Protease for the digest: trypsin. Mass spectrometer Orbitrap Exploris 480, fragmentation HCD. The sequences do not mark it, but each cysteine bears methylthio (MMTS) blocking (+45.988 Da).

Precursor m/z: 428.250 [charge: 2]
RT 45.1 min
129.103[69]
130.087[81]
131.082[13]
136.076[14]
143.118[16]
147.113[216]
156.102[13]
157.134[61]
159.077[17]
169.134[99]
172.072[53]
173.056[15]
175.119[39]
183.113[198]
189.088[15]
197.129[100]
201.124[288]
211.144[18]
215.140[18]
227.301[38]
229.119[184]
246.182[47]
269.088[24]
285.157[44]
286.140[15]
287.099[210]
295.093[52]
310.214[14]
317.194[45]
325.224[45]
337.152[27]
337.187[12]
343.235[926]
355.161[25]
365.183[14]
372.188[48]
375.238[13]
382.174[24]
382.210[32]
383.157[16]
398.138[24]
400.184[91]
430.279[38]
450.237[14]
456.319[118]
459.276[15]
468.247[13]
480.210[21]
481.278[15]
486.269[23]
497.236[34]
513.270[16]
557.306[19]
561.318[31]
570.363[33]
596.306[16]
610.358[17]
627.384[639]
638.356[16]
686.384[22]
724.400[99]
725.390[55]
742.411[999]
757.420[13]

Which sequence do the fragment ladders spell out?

For the precursor at m/z 428.250 in charge state 2+, the neutral mass is 854.485 Da.

Take water plus a proton (19.018) as the start and read the y series from the C-terminus:
y1 147.113: +128.095 = K
y2 246.182: +99.069 = V
y3 343.235: +97.053 = P
y4 456.319: +113.084 = L/I
y5 570.363: +114.044 = N
y6 627.384: +57.021 = G
y7 742.411: +115.027 = D
Difference between MH+ and the last y ion: 113.08 = L/I

Take a proton (1.007) as the start and read the b series from the N-terminus:
b2 229.119: +228.112 = a gap that may be D + L/I, or E + V, or M + P (this step gives no order)
b3 286.140: +57.021 = G
b4 400.184: +114.044 = N
b5 513.270: +113.086 = L/I
MH+ minus water minus the last b ion: 324.21 = a gap, not read here

So the match is LDGNLPVK, and its mass works out to 854.486 Da. Caveat: nothing in these steps tells L from I.

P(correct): 99%
What each peak is:
147.113	y1
246.182	y2
343.235	y3
456.319	y4
570.363	y5
627.384	y6
742.411	y7
229.119	b2
286.140	b3
400.184	b4
513.270	b5
129.103	y1-H2O
130.087	y1-NH3
325.224	y3-H2O
610.358	y6-NH3
724.400	y7-H2O
725.390	y7-NH3
382.174	b4-H2O
383.157	b4-NH3
201.124	a2
372.188	a4
169.134	internal PV-CO
172.072	internal GN
173.056	internal DG
197.129	internal PV
211.144	internal LP
285.157	internal GNL
287.099	internal DGN
310.214	internal LPV
382.210	internal GNLP